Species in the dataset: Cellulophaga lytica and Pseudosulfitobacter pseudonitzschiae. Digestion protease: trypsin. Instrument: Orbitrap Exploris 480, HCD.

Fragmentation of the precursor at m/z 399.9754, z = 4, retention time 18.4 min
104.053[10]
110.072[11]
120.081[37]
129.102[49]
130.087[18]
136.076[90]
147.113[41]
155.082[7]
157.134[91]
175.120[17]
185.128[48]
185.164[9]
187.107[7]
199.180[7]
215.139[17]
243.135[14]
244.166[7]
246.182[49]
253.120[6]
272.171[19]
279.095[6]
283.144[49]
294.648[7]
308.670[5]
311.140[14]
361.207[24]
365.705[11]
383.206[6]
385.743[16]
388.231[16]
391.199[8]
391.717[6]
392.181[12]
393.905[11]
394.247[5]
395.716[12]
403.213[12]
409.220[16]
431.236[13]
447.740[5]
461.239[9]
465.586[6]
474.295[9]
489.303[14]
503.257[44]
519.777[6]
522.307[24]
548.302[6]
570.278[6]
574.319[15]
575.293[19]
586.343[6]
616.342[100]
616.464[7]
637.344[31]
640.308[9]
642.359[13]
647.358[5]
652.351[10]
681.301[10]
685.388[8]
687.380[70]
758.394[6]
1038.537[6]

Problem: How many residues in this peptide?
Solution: 14 residues long.

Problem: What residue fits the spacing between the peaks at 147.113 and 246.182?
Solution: It works out to 99.069, which fits valine (V) (residue mass 99.068).

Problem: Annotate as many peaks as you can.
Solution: 147.113 = y1 | 246.182 = y2 | 361.207 = y3 | 474.295 = y4 | 642.359 = y11++ | 185.128 = b2 | 395.716 = b7++ | 431.236 = b8++ | 129.102 = y1-H2O | 130.087 = y1-NH3 | 157.134 = a2 | 392.181 = YLD internal | 647.358 = PNKHAV internal | 110.072 = H immonium | 136.076 = Y immonium

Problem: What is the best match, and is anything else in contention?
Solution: AIEPNKHAVYLDVK
Confidence: 0.99

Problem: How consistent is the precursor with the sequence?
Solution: Calculation gives m/z 399.9741, hence an error of +3.3 ppm.

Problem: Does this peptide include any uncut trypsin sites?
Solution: Cleavage was missed after K6, for a total of 1.

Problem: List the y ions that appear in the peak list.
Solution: y1, y2, y3, y4 and y11.

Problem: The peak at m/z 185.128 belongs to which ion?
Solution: It is b2 at m/z 185.128: the first 2 residues (AI), charge 1+.